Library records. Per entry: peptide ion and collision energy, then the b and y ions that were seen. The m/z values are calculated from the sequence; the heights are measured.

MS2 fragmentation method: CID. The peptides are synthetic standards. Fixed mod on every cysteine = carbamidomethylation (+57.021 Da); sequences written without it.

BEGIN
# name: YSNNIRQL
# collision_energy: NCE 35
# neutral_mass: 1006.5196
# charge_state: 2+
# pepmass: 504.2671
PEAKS
876.432, Intensität 58 [b7]
844.464, Intensität 135 [y7]
757.432, Intensität 519 [y6]
748.374, Intensität 211 [b6]
643.389, Intensität 192 [y5]
592.273, Intensität 269 [b5]
529.346, Intensität 269 [y4]
479.188, Intensität 192 [b4]
438.720, Intensität 519 [b7²⁺]
422.735, Intensität 58 [y7²⁺]
416.262, Intensität 999 [y3]
379.219, Intensität 77 [y6²⁺]
374.690, Intensität 38 [b6²⁺]
365.146, Intensität 19 [b3]
260.160, Intensität 58 [y2]
251.103, Intensität 173 [b2]
END

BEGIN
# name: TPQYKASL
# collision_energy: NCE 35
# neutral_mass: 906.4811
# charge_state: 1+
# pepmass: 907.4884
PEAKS
806.441, Intensität 80 [y7]
776.394, Intensität 729 [b7]
709.388, Intensität 200 [y6]
689.362, Intensität 999 [b6]
618.325, Intensität 699 [b5]
581.329, Intensität 440 [y5]
490.230, Intensität 370 [b4]
418.266, Intensität 180 [y4]
327.166, Intensität 50 [b3]
END

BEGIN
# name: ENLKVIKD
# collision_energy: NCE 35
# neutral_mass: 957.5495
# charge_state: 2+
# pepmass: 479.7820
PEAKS
715.471, Intensität 500 [y6]
697.424, Intensität 999 [b6]
602.387, Intensität 500 [y5]
474.292, Intensität 500 [y4]
415.261, Intensität 749 [y7²⁺]
413.263, Intensität 749 [b7²⁺]
375.224, Intensität 749 [y3]
262.140, Intensität 999 [y2]
244.093, Intensität 250 [b2]
END

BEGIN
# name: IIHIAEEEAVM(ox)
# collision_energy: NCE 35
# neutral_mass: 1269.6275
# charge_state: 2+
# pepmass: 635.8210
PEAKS
1105.589, Intensität 999 [b10]
1044.467, Intensität 20 [y9]
1006.520, Intensität 450 [b9]
935.483, Intensität 180 [b8]
907.408, Intensität 30 [y8]
806.441, Intensität 130 [b7]
794.324, Intensität 30 [y7]
723.287, Intensität 30 [y6]
677.398, Intensität 100 [b6]
594.244, Intensität 90 [y5]
553.298, Intensität 140 [b10²⁺]
548.355, Intensität 90 [b5]
503.764, Intensität 120 [b9²⁺]
477.318, Intensität 40 [b4]
465.201, Intensität 70 [y4]
364.234, Intensität 30 [b3]
336.159, Intensität 80 [y3]
265.122, Intensität 170 [y2]
END

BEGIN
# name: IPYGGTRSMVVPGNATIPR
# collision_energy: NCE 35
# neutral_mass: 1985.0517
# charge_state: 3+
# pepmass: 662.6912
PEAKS
1161.609, Intensität 440 [b11]
1062.540, Intensität 130 [b10]
1023.595, Intensität 20 [y10]
963.472, Intensität 20 [b9]
936.991, Intensität 190 [y18²⁺]
924.526, Intensität 70 [y9]
906.477, Intensität 10 [b18²⁺]
888.465, Intensität 539 [y17²⁺]
857.951, Intensität 30 [b17²⁺]
832.431, Intensität 20 [b8]
825.458, Intensität 999 [y8]
806.933, Intensität 150 [y16²⁺]
801.409, Intensität 30 [b16²⁺]
778.422, Intensität 40 [y15²⁺]
750.885, Intensität 80 [b15²⁺]
749.912, Intensität 30 [y14²⁺]
745.399, Intensität 10 [b7]
728.405, Intensität 130 [y7]
715.366, Intensität 30 [b14²⁺]
699.388, Intensität 20 [y13²⁺]
671.383, Intensität 60 [y6]
629.834, Intensität 80 [b12²⁺]
589.298, Intensität 20 [b6]
581.308, Intensität 470 [b11²⁺]
557.341, Intensität 80 [y5]
531.774, Intensität 240 [b10²⁺]
512.301, Intensität 10 [y10²⁺]
488.250, Intensität 20 [b5]
486.303, Intensität 120 [y4]
482.239, Intensität 30 [b9²⁺]
462.767, Intensität 110 [y9²⁺]
416.719, Intensität 20 [b8²⁺]
413.233, Intensität 739 [y8²⁺]
385.256, Intensität 30 [y3]
374.207, Intensität 30 [b3]
272.172, Intensität 60 [y2]
211.144, Intensität 20 [b2]
END

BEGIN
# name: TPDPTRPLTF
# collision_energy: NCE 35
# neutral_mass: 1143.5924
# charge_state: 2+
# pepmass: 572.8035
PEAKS
979.521, Intensität 100 [b9]
946.499, Intensität 330 [y8]
878.473, Intensität 150 [b8]
831.472, Intensität 999 [y7]
734.420, Intensität 90 [y6]
668.336, Intensität 270 [b6]
633.372, Intensität 60 [y5]
522.280, Intensität 549 [y9²⁺]
512.235, Intensität 30 [b5]
490.264, Intensität 470 [b9²⁺]
477.271, Intensität 260 [y4]
473.753, Intensität 170 [y8²⁺]
439.740, Intensität 100 [b8²⁺]
416.240, Intensität 140 [y7²⁺]
383.198, Intensität 10 [b7²⁺]
380.218, Intensität 10 [y3]
314.135, Intensität 370 [b3]
267.134, Intensität 170 [y2]
199.108, Intensität 140 [b2]
166.086, Intensität 50 [y1]
END

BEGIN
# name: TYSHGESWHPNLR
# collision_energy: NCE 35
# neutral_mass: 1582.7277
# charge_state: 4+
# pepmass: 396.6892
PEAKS
548.270, Intensität 120 [y9²⁺]
543.225, Intensität 30 [b9²⁺]
519.759, Intensität 10 [y8²⁺]
499.299, Intensität 80 [y4]
494.901, Intensität 549 [y12³⁺]
489.209, Intensität 60 [b4]
455.238, Intensität 30 [y7²⁺]
440.546, Intensität 999 [y11³⁺]
411.722, Intensität 110 [y6²⁺]
402.246, Intensität 10 [y3]
265.118, Intensität 60 [b2]
250.153, Intensität 150 [y4²⁺]
245.108, Intensität 10 [b4²⁺]
END

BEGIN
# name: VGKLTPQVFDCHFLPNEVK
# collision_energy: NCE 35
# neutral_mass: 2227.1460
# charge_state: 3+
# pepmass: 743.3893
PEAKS
1405.657, Intensität 30 [y11]
1258.589, Intensität 30 [y10]
1245.630, Intensität 60 [b11]
1143.562, Intensität 30 [y9]
1085.599, Intensität 180 [b10]
1065.046, Intensität 30 [y18²⁺]
1041.527, Intensität 80 [b18²⁺]
1036.535, Intensität 20 [y17²⁺]
991.993, Intensität 300 [b17²⁺]
983.531, Intensität 110 [y8]
972.488, Intensität 529 [y16²⁺]
970.572, Intensität 60 [b9]
927.472, Intensität 20 [b16²⁺]
915.946, Intensität 729 [y15²⁺]
870.451, Intensität 20 [b15²⁺]
865.422, Intensität 999 [y14²⁺]
846.472, Intensität 150 [y7]
823.504, Intensität 130 [b8]
821.924, Intensität 220 [b14²⁺]
816.896, Intensität 30 [y13²⁺]
765.382, Intensität 90 [b13²⁺]
752.866, Intensität 20 [y12²⁺]
724.435, Intensität 60 [b7]
703.332, Intensität 100 [y11²⁺]
699.404, Intensität 210 [y6]
691.848, Intensität 390 [b12²⁺]
629.798, Intensität 50 [y10²⁺]
623.318, Intensität 30 [b11²⁺]
596.377, Intensität 20 [b6]
586.320, Intensität 280 [y5]
572.284, Intensität 300 [y9²⁺]
543.303, Intensität 20 [b10²⁺]
499.324, Intensität 220 [b5]
492.269, Intensität 50 [y8²⁺]
489.267, Intensität 20 [y4]
485.790, Intensität 20 [b9²⁺]
423.740, Intensität 10 [y7²⁺]
412.255, Intensität 10 [b8²⁺]
398.276, Intensität 190 [b4]
298.692, Intensität 20 [b6²⁺]
285.192, Intensität 80 [b3]
246.181, Intensität 60 [y2]
END

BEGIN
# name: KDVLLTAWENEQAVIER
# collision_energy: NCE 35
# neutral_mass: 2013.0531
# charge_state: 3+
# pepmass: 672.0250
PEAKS
1299.658, Intensität 50 [b11]
1273.617, Intensität 20 [y10]
1170.615, Intensität 60 [b10]
1087.538, Intensität 120 [y9]
1056.572, Intensität 150 [b9]
958.495, Intensität 290 [y8]
943.486, Intensität 70 [y16²⁺]
927.530, Intensität 210 [b8]
920.478, Intensität 170 [b16²⁺]
885.973, Intensität 30 [y15²⁺]
855.957, Intensität 250 [b15²⁺]
844.452, Intensität 190 [y7]
836.439, Intensität 60 [y14²⁺]
799.415, Intensität 569 [b14²⁺]
779.897, Intensität 200 [y13²⁺]
749.880, Intensität 440 [b13²⁺]
741.451, Intensität 799 [b7]
723.355, Intensität 559 [y12²⁺]
715.410, Intensität 619 [y6]
714.362, Intensität 480 [b12²⁺]
650.333, Intensität 549 [b11²⁺]
637.312, Intensität 539 [y10²⁺]
587.351, Intensität 779 [y5]
585.811, Intensität 220 [b10²⁺]
569.366, Intensität 619 [b5]
544.273, Intensität 110 [y9²⁺]
528.790, Intensität 120 [b9²⁺]
516.314, Intensität 679 [y4]
479.751, Intensität 170 [y8²⁺]
464.269, Intensität 80 [b8²⁺]
456.282, Intensität 210 [b4]
422.730, Intensität 40 [y7²⁺]
417.246, Intensität 999 [y3]
371.229, Intensität 10 [b7²⁺]
358.208, Intensität 50 [y6²⁺]
343.198, Intensität 50 [b3]
304.162, Intensität 280 [y2]
294.179, Intensität 10 [y5²⁺]
258.661, Intensität 10 [y4²⁺]
244.129, Intensität 60 [b2]
END